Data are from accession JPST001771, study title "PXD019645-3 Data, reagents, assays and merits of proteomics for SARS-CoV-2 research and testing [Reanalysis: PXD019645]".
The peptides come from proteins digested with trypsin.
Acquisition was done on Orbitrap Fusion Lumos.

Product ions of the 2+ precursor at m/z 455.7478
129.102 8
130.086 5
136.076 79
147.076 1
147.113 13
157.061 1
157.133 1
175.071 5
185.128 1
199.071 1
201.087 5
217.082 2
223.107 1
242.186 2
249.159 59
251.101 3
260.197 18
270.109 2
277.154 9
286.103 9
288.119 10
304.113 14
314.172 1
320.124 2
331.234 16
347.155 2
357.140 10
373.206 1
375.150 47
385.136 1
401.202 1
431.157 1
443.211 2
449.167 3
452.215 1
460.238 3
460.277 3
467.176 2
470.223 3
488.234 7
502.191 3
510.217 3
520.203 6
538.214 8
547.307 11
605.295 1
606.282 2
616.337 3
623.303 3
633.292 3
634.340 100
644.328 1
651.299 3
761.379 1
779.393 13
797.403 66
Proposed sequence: IYSSEAIK
Estimated probability: 99%
Elemental formula: C41H67N9O14; Bond coverage: 7 of 7; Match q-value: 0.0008; Precursor neutral mass: 909.481 Da; Stretches of unproven order: none
Fragment annotation: y1-H2O 129.102; y1-NH3 130.086; immonium Y 136.076; int. SS-CO 147.076; y1 147.113; int. SS-H2O 157.061; int. AI-CO 157.133; int. SS 175.071; int. AI 185.128; int. SE-H2O 199.071; int. EA 201.087; int. SE 217.082; int. YS-CO 223.107; y2-H2O 242.186; a2 249.159; int. YS 251.101; y2 260.197; int. SEA-H2O 270.109; b2 277.154; int. SSE-H2O 286.103; int. SEA 288.119; int. SSE 304.113; int. EAI 314.172; y3 331.234; int. SSEA 375.150; int. SEAI 401.202; y4 460.277; int. YSSE 467.176; y5 547.307; a6 623.303; b6-H2O 633.292; y6 634.340; b6 651.299; y7-H2O 779.393; y7 797.403